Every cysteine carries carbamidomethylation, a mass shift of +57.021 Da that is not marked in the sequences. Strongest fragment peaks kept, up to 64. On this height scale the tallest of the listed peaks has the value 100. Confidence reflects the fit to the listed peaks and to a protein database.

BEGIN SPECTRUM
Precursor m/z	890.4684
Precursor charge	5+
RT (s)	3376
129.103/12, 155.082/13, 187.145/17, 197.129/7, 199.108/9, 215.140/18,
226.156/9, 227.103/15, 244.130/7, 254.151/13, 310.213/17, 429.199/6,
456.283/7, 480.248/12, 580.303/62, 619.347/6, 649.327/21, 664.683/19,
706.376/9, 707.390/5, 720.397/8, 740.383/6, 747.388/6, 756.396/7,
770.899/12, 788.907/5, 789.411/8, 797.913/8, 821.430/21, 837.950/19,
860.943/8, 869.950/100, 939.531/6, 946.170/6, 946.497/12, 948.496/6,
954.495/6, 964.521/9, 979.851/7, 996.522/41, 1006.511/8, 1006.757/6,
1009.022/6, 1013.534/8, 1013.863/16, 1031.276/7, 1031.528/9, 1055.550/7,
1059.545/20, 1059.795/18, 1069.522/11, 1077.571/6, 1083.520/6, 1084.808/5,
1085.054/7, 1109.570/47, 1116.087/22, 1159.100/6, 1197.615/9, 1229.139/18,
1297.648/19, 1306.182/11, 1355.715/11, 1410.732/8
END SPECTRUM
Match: LTLVFEHVDQDLTTYLDKVPEPGVPTETIKDMM[+15.9949]FQLLR 50% or LTLVFEHVDQDLTTYLDKVPEPGVPTETIKDM[+15.9949]MFQLLR 40%
The fragments leave the site open.
From protein: Cyclin-dependent kinase 6 (CDK6, Q00534)
Location: 94-131
Measured neutral mass: 4447.306 Da
Peaks accounted for (top candidate): 869.950 -> y14^2+ | 580.303 -> y14^3+ | 1109.570 -> y19^2+ | 996.522 -> y17^2+ | 1116.087 -> b19^2+ | 649.327 -> b11^2+ | 821.430 -> y13^2+ | 664.683 -> y17^3+ | 1297.648 -> b11 | 837.950 -> y14-64^2+ | 1229.139 -> b21^2+ | 215.140 -> b2 | 310.213 -> b3-18 | 187.145 -> a2 | 1013.863 -> y26^3+ isotope | 227.103 -> internal-PE | 155.082 -> internal-PG | 254.151 -> internal-PGV | 770.899 -> y12^2+ | 480.248 -> internal-PEPGV | 946.497 -> y24^3+ isotope | 1306.182 -> b23^2+ | 1355.715 -> b24^2+ | 1069.522 -> y8 | 706.376 -> y11^2+ | 1197.615 -> y9 | 199.108 -> internal-PT | 964.521 -> y17-64^2+ | 797.913 -> b14-18^2+ | 1410.732 -> b12 | 1013.534 -> y26^3+ | 860.943 -> y14-18^2+ | 456.283 -> internal-LDKV | 244.130 -> internal-DK | 756.396 -> b13^2+ | 197.129 -> b2-18 | 979.851 -> y25^3+ | 1077.571 -> y19-64^2+ | 1159.100 -> y20^2+ | 946.170 -> y24^3+ | 429.199 -> internal-PTET | 747.388 -> b13-18^2+ | 939.531 -> b8 | 954.495 -> y7

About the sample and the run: The sample was sourced from Homo sapiens. The enzyme used for digestion was trypsin. Method used for fragmentation: HCD.